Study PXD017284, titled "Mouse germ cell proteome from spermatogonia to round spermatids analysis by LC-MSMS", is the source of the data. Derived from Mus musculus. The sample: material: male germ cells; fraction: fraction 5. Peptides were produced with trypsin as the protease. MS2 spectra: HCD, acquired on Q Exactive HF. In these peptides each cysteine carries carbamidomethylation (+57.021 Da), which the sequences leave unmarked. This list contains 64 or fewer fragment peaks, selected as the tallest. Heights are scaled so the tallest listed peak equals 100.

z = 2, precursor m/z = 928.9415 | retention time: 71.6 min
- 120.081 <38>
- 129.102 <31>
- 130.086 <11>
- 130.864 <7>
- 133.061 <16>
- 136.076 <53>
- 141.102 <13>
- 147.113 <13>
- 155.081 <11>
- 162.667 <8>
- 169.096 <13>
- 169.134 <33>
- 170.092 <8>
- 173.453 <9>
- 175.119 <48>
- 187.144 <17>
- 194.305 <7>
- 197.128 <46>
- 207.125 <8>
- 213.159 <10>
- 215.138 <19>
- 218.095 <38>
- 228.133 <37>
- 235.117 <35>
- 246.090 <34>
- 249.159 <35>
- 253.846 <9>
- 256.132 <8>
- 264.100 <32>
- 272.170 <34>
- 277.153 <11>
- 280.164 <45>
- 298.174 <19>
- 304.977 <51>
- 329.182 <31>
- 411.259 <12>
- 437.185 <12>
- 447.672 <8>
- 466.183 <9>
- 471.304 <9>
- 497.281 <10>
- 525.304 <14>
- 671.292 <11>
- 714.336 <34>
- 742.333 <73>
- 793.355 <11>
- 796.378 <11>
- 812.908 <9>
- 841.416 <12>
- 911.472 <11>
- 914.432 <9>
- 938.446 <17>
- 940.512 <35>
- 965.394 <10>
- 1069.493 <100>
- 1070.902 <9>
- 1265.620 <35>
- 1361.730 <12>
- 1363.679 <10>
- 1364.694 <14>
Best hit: YICPHAPVMPVTLNMN
Estimated confidence: near certain
Modifications: only the fixed ones
Chemical formula: C82H129N21O22S3
Mass error: -5.3 ppm
Explained intensity: 44%
Backbone bonds with an ion: 9 of 15
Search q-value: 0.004
Cleavage: one end was not made by the enzyme
What each peak is:
- y1+, 133.061
- imm(Y), 136.076
- y2-H2O+, 246.090
- a2+, 249.159
- y2+, 264.100
- b2+, 277.153
- internal-PVT-H2O, 280.164
- internal-PVT, 298.174
- internal-TLN, 329.182
- internal-PVTL, 411.259
- b3+, 437.185
- internal-CPHA, 466.183
- internal-PVTLN, 525.304
- b5+, 671.292
- a6+, 714.336
- b6+, 742.333
- b8+, 938.446
- b9+, 1069.493
- b11+, 1265.620